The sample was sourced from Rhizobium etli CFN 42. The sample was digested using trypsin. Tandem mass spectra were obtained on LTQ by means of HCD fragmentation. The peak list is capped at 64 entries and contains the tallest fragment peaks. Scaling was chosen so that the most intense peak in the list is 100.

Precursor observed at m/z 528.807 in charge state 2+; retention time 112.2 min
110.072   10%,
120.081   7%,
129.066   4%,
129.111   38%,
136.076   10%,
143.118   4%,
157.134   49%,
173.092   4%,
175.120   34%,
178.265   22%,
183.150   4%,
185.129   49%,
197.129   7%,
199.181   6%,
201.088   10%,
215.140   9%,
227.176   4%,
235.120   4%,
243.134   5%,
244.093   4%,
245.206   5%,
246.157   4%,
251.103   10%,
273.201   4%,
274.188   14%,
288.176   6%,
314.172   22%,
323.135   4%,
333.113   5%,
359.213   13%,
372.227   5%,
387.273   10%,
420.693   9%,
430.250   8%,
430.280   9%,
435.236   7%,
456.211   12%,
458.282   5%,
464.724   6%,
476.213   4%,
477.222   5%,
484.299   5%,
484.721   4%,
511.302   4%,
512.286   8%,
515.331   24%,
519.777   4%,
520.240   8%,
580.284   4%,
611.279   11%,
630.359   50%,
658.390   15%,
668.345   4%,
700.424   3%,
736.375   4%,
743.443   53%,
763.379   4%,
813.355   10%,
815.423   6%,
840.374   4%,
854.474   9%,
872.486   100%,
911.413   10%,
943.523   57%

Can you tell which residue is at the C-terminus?
Arginine, symbol R.

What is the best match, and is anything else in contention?
LAELDQLVR (confidence 99%)

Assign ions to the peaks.
157.134 -> a2, 173.092 -> int. AE-CO, 175.120 -> y1, 185.129 -> b2, 201.088 -> int. AE, 215.140 -> int. EL-CO, 243.134 -> int. EL, 244.093 -> int. DQ, 274.188 -> y2, 314.172 -> b3, 372.227 -> y6^2, 387.273 -> y3, 515.331 -> y4, 630.359 -> y5, 743.443 -> y6, 854.474 -> y7-H2O, 872.486 -> y7, 943.523 -> y8

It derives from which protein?
Isoleucine--tRNA ligase (ileS, Q2KBZ3), residues 730 to 738.

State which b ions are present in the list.
b2 and b3.

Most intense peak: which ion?
Ion y7 is the peak at m/z 872.486: the last 7 residues (ELDQLVR), charge 1+.